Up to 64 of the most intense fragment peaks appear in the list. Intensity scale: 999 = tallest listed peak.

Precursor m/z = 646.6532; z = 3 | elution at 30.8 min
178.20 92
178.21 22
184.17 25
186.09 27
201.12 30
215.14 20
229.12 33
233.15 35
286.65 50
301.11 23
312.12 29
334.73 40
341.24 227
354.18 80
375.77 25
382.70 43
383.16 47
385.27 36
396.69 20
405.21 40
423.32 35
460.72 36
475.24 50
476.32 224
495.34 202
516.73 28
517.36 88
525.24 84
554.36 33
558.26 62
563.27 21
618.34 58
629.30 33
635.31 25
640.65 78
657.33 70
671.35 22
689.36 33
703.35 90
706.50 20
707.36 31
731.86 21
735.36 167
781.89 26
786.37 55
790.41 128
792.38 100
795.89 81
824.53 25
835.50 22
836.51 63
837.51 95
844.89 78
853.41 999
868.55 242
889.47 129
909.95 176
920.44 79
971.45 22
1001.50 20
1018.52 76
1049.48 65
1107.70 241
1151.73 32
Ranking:
1) FRGGGPYGQEVTRGQDLT 99%
Modifications: none | Formula: C83H128N26O28 | Theoretical neutral mass: 1936.9391 Da | Share of listed intensity explained: 54% | Cleavages seen: 13 of 17 | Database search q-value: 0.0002 | Taxon: Physcomitrium patens | Order not fixed by the main ion series: F1-G5
Peaks accounted for: 186.09 [internal-GQ] | 201.12 [internal-VT] | 215.14 [y2-H2O] | 229.12 [b5-H2O(2+)] | 233.15 [y2] | 286.65 [b6(2+)] | 301.11 [internal-GQD] | 396.69 [b8(2+)] | 460.72 [b9(2+)] | 475.24 [b5] | 516.73 [b10-NH3(2+)] | 525.24 [b10(2+)] | 640.65 [prec-H2O(3+)] | 671.35 [y6-H2O] | 689.36 [y6] | 703.35 [b13(2+)] | 707.36 [a7] | 731.86 [b14(2+)] | 735.36 [b7] | 790.41 [y7] | 792.38 [b8] | 795.89 [b15(2+)] | 844.89 [b16-NH3(2+)] | 853.41 [b16(2+)] | 889.47 [y8] | 909.95 [b17(2+)] | 920.44 [b9] | 1001.50 [y9-NH3] | 1018.52 [y9] | 1049.48 [b10]

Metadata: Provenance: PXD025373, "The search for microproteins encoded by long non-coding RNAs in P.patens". The sample derives from Physcomitrium patens. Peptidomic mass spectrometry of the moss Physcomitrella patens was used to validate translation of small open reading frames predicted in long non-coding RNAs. Experimental condition: material: gametophore; extract: endogenous peptides. Take into account that no protease digestion was applied to these peptides. Peptides were fragmented with HCD and the spectra were recorded on Q Exactive HF.